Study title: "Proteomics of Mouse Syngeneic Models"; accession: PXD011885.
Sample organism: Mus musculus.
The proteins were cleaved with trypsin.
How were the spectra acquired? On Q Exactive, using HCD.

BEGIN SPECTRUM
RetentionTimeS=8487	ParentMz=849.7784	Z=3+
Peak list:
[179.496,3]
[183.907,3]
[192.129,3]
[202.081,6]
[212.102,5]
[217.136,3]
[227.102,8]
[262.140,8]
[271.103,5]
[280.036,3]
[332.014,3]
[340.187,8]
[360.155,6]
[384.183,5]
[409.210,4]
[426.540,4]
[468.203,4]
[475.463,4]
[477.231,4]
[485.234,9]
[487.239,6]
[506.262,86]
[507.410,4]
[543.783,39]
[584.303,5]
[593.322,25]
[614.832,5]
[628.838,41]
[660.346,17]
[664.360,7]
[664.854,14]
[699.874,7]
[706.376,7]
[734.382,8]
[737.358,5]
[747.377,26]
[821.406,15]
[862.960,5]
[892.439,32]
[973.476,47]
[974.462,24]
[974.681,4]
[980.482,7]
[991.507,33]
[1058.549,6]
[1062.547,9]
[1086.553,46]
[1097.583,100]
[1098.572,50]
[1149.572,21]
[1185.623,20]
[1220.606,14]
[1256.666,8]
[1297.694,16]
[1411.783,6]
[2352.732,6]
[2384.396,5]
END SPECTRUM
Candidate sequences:
1) RNEFLSPELVAAASAVADSLPFDK: near certain, 99%
PTMs: none | Chemical formula: C114H179N29O37 | Monoisotopic mass: 2546.3017 Da | Precursor mass error: +4.6 ppm | Matched intensity: 64% | Bonds covered: 16 of 23 | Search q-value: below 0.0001 | Protein match: Small ribosomal subunit protein mS31 (Mrps31, Q61733) | Position in protein: 136-159 | Organism: Mus musculus | Measured neutral mass: 2546.313 Da | Residues whose order the peaks leave open: R1-L5, P7-E8, S19-L20, D23-K24
What each peak is: 227.10 -> int. PE; 262.14 -> y2; 340.19 -> int. PEL; 360.16 -> int. PFD; 409.21 -> y3; 477.23 -> int. EFLS; 487.24 -> b8(2+); 506.26 -> y4; 543.78 -> b9(2+); 584.30 -> b10-H2O(2+); 593.32 -> b10(2+); 628.84 -> b11(2+); 660.35 -> b5; 664.36 -> b12(2+); 699.87 -> b13(2+); 706.38 -> y6; 734.38 -> b14-H2O(2+); 747.38 -> b6; 821.41 -> y7; 892.44 -> y8; 973.48 -> b8; 991.51 -> y9; 1062.55 -> y10; 1086.55 -> b9; 1149.57 -> y11; 1185.62 -> b10; 1220.61 -> y12; 1256.67 -> b11